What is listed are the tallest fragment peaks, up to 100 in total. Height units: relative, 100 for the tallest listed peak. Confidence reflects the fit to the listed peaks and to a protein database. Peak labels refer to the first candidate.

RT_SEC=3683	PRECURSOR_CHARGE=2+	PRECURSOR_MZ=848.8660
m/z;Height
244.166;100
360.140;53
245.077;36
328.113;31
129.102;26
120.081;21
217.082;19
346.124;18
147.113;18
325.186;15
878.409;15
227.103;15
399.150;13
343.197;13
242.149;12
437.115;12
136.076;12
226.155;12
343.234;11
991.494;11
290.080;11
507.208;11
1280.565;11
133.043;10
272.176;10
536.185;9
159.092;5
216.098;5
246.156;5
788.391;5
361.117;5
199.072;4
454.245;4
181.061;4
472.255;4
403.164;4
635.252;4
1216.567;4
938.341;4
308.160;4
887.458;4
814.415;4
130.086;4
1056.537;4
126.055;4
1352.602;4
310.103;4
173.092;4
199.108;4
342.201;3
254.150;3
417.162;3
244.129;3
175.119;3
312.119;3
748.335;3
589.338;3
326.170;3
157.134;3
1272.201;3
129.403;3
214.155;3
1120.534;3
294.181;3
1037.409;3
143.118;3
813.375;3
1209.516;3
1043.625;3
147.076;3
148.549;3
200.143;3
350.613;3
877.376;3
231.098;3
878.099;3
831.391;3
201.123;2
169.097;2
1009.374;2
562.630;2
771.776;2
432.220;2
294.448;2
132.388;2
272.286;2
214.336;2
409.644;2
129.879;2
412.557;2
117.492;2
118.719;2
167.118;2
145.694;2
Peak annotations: y1 147.113; y2 244.166; y3 343.234; y5 589.338; y7 878.409; y8 991.494; y9 1120.534; y10 1280.565; b2 245.077; b3 346.124; b4 417.162; y1-H2O 129.102; y1-NH3 130.086; y2-H2O 226.155; y7-CH4SO 814.415; y9-CH4SO 1056.537; y10-CH4SO 1216.567; b3-H2O 328.113; b4-H2O 399.150; a2 217.082; int(TA) 173.092; int(ET) 231.098; int(C(cam)E) 290.080; int(AC(cam)E) 361.117; int(C(cam)EI) 403.164; int(C(cam)EM(ox)) 437.115; int(C(cam)EM(ox)V) 536.185; imm(C(cam)) 133.043
Possible sequences:
1. DETAC(cam)EIC(cam)EM(ox)VVPK | near certain
Mods: carbamidomethylation on C5, carbamidomethylation on C8 and oxidation on M10
Calculated monoisotopic mass: 1695.7154 Da
Mass error: +1.2 ppm
Explained intensity: 55%
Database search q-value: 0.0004

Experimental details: The proteins were cleaved with trypsin. Recorded on Q Exactive.